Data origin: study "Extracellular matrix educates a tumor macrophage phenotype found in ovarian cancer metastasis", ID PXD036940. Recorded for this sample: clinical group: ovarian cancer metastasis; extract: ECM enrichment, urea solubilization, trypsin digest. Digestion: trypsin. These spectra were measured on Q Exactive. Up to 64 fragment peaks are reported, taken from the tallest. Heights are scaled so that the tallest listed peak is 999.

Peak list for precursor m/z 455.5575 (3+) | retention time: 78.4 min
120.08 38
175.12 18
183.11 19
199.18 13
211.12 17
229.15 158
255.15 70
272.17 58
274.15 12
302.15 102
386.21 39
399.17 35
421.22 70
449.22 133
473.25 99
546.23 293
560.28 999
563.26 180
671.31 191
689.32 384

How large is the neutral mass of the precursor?
The calculation (m/z − 1.00728) × 3 returns 1363.651 Da.

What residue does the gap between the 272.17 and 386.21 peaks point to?
They sit 114.04 apart, and that matches asparagine (N) (residue mass 114.04).

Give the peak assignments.
y1 (175.12) | y2 (272.17) | y3 (386.21) | y4 (473.25) | y5 (560.28) | y6 (689.32) | b3 (302.15) | b4 (449.22) | b5 (563.26) | y2-NH3 (255.15) | y6-H2O (671.31) | b5-NH3 (546.23) | a3 (274.15) | a4 (421.22) | Imm-F (120.08)

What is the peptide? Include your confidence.
PGFFNLESSNPR (confident)

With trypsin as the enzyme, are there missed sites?
None.

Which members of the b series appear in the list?
b3, b4 and b5.